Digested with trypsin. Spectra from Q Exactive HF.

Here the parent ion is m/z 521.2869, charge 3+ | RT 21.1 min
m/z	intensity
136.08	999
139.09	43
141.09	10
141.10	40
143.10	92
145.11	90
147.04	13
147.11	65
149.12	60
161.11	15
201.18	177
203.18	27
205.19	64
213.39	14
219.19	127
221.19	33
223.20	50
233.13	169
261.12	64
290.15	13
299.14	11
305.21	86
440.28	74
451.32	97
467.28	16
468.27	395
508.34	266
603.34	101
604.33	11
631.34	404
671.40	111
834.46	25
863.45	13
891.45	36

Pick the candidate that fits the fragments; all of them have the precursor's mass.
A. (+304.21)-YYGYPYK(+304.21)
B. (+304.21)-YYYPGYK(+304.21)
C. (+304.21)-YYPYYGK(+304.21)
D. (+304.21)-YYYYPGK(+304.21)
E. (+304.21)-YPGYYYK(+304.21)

Answer C: (+304.21)-YYPYYGK(+304.21).

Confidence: high
Interpreted peaks: 136.08 = imm. Y; 233.13 = int YP-CO; 261.12 = int YP; 305.21 = whole tag; 440.28 = a1; 451.32 = y1; 468.27 = b1; 508.34 = y2; 603.34 = a2; 631.34 = b2; 671.40 = y3; 834.46 = y4; 863.45 = a4; 891.45 = b4